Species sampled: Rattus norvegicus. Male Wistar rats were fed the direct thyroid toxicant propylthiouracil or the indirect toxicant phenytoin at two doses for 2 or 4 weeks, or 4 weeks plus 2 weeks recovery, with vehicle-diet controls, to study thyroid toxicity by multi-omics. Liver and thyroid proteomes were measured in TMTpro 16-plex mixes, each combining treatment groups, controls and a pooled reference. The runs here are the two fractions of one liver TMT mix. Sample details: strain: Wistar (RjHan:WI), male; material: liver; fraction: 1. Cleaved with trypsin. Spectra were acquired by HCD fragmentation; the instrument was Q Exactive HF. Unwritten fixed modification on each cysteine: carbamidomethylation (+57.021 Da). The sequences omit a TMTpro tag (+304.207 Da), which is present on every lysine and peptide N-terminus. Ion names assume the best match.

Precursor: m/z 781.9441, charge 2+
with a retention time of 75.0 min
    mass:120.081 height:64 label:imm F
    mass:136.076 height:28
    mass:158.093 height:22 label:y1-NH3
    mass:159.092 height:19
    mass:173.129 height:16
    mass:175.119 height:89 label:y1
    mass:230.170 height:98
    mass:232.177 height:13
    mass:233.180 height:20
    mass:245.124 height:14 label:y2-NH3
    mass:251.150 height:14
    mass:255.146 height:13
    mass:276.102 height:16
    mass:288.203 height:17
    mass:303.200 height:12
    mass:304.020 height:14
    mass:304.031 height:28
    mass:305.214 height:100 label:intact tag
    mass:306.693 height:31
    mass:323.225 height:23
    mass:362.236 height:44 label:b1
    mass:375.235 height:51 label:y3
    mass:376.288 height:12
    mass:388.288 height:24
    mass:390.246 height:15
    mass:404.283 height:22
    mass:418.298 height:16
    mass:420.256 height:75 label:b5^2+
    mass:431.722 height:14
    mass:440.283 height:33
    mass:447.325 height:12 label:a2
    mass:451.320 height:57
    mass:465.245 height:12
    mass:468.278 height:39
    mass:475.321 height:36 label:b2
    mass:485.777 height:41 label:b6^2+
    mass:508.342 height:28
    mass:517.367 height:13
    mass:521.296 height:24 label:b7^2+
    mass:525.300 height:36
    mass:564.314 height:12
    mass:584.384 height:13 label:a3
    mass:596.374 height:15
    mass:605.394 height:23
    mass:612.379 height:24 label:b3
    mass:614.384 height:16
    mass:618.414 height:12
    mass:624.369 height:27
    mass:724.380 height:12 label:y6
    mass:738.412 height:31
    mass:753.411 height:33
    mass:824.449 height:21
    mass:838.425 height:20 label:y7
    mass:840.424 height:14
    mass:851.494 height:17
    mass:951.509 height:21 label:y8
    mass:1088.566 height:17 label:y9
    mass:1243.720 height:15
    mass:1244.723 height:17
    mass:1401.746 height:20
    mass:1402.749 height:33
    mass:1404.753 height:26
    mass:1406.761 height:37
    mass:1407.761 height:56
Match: GLHLNMAFISR (prob. 99%)
PTMs: only the fixed ones
Share of listed intensity explained: 38%
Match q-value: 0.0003
From protein: Epoxide hydrolase 1 (Ephx1, P07687)
Residues: 245-255
Protein's organism: Rattus norvegicus